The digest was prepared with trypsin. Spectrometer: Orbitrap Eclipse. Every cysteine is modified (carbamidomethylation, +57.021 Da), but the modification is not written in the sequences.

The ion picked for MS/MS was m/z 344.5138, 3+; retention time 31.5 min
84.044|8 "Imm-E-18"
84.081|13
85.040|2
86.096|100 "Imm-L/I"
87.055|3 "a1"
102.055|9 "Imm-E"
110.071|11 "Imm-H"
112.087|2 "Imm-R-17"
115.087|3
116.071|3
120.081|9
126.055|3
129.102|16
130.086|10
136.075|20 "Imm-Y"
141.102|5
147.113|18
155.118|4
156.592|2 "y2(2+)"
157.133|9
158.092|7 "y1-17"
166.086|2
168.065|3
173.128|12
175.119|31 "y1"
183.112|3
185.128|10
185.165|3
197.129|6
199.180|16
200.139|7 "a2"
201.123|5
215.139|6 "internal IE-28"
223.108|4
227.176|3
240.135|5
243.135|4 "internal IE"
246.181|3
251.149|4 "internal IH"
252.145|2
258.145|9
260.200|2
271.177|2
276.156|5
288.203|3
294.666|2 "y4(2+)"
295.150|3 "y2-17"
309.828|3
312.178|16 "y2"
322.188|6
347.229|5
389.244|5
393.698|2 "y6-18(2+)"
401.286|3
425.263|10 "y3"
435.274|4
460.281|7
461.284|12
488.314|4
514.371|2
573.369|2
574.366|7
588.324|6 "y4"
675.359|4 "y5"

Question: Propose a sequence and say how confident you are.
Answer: NIESYIHR (firm, 99%)

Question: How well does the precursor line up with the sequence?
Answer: Compared with the calculated m/z (344.5138), the error amounts to 0.0 ppm.

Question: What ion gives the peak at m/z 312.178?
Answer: The ion y2 accounts for m/z 312.178: the last 2 residues (HR), charge 1+.

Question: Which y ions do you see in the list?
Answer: y1, y2, y3, y4 and y5.